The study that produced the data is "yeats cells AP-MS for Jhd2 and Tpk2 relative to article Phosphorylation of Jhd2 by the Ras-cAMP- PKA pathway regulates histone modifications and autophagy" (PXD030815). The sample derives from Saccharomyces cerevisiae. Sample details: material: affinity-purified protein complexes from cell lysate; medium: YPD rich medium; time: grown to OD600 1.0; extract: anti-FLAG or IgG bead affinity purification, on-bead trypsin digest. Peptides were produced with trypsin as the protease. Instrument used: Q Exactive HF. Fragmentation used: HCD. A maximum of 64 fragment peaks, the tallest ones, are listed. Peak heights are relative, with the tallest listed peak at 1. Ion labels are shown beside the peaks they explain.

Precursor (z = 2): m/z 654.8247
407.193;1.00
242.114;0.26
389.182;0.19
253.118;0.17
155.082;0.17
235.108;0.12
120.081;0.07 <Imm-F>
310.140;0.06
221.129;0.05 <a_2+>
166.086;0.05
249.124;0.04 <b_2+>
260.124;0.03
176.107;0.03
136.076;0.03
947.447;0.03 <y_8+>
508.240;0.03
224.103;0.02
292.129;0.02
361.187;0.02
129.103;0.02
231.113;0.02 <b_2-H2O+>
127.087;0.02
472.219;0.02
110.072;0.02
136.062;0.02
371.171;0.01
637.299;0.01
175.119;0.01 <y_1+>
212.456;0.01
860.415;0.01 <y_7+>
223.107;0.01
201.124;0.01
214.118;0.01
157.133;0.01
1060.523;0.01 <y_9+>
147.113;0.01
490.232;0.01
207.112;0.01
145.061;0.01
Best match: FTLSAENIEER (confidence 80%)